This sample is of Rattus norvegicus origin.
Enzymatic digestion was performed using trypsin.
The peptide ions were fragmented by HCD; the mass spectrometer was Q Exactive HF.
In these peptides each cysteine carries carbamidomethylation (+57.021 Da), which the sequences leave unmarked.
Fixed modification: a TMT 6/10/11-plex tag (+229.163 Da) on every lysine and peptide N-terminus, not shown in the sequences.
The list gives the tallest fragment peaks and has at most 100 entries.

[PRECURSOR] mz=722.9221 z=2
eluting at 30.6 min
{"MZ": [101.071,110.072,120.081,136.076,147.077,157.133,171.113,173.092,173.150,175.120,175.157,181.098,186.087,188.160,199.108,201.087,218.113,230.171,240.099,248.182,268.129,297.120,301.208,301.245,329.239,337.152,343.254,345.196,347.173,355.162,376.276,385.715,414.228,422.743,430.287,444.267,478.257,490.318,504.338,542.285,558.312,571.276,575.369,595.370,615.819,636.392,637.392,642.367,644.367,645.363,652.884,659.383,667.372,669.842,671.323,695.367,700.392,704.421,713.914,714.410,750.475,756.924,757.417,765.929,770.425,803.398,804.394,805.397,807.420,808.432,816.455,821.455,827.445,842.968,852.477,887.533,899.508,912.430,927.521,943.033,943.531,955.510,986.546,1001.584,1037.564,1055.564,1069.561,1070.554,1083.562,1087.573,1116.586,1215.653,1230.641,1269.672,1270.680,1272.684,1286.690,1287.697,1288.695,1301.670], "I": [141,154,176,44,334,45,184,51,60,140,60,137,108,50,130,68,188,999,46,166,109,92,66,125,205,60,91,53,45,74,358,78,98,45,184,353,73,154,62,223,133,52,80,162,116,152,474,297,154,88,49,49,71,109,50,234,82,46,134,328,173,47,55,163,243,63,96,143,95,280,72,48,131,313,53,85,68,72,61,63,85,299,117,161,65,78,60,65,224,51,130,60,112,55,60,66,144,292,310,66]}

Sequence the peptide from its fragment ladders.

Given a precursor m/z of 722.9221 and a charge of 2+, the neutral mass equals 1443.830 Da.

Series: y; read from: C-terminus; start: water plus a proton (19.018):
y1 376.276: +357.258 = K(+229.16)
y2 490.318: +114.042 = N
y3 637.392: +147.074 = F
y4 750.475: +113.083 = L/I
y5 887.533: +137.058 = H
y6 1001.584: +114.051 = N
Mass difference, last y ion to MH+: 443.25 = a gap, perhaps D + V, after taking off the terminal +229.16

Take a proton (1.007) as the start and read the b series from the N-terminus:
b1 329.239: +328.232 = V with the terminal +229.16
b2 444.267: +115.028 = D
b3 558.312: +114.045 = N
b4 695.367: +137.055 = H
b6 955.510: +260.143 = a gap, perhaps F + L/I
b7 1069.561: +114.051 = N
Spacing between the final b ion and MH+ minus water: 357.27 = K(+229.16)

VDNHLFNK matches; calculated mass 1443.824 Da. Caveat: nothing in these steps tells L from I.

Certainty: very strong, 99%
Labelled peaks:
376.276  y1
490.318  y2
637.392  y3
750.475  y4
887.533  y5
1001.584  y6
1116.586  y7
329.239  b1
444.267  b2
558.312  b3
695.367  b4
955.510  b6
478.257  b6^2+
1069.561  b7
301.245  a1
667.372  a4
927.521  a6
713.914  precursor-H2O^2+
714.410  precursor-NH3^2+
110.072  immonium H
120.081  immonium F
230.171  whole tag